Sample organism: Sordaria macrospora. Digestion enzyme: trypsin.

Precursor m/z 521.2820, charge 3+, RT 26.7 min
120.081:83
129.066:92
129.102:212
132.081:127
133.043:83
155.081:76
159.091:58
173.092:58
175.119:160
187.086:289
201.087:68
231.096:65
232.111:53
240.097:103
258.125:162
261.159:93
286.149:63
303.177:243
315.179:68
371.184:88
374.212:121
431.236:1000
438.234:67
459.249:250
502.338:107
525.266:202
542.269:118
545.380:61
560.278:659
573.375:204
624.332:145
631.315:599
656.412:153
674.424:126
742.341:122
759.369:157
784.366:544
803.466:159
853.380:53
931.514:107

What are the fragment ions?
y1 +R 175.12, y3 +GA 303.18, y4 +A 374.21, y5 +G 431.24, y6 +E 560.28, y7 +A 631.32, y8 +Q 759.37, b4 502.34, b5 +A 573.38, b6 +T 674.42, b7 +E 803.47, b8 +Q 931.51, y3-NH3 286.15, y6-H2O 542.27, y8-NH3 742.34, y8-H2O^2+ 371.18, b6-H2O 656.41, a5 545.38, int GA 129.07, int AT-H2O 155.08, int AT 173.09, int AE 201.09, int TE 231.10, int IF 261.16, imm. F 120.08

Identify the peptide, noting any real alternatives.
KIFLATEQAEGAGAR
Probability: 99%
Likely also present: AWC(cam)VSYQK, charge 2, m/z 521.25; its peaks: b2 258.13, y3 438.23, y4 525.27, y5 624.33, y6 784.37